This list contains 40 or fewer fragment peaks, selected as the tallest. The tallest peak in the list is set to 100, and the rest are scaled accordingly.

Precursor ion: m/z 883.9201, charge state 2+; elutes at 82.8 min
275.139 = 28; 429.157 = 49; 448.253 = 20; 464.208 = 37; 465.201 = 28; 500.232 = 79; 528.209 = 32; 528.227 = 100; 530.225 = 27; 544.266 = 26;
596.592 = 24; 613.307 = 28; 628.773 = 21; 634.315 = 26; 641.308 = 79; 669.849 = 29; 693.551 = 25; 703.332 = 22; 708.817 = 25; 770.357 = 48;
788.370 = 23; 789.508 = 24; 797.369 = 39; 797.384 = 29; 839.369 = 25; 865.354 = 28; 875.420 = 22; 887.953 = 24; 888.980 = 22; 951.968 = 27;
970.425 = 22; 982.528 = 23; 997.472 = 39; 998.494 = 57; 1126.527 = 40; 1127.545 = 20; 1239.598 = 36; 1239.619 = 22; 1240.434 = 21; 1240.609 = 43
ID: SPDEVLESIYGLMEGK 90%
PTMs: none; Theoretical neutral mass: 1765.8444 Da; Precursor mass error: -10.6 ppm; Matched intensity: 44%; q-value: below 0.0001; Neutral mass: 1765.826 Da; Order not fixed by the main ion series: S1-E4, S8-I9, G11-L12, M13-K16
Peak annotations: 429.157 b4; 464.208 y4; 500.232 a5; 528.227 b5; 634.315 y6; 641.308 b6; 669.849 y12^2; 770.357 b7; 797.384 y7; 839.369 b8-18; 875.420 precursor-17^2; 1126.527 y10; 1239.619 y11

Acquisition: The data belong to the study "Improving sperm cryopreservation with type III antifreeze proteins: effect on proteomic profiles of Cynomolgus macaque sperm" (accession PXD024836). The sample: organism: Macaca fascicularis; material: sperm. For digestion, trypsin was used. The mass spectrometer used for acquisition was timsTOF Pro.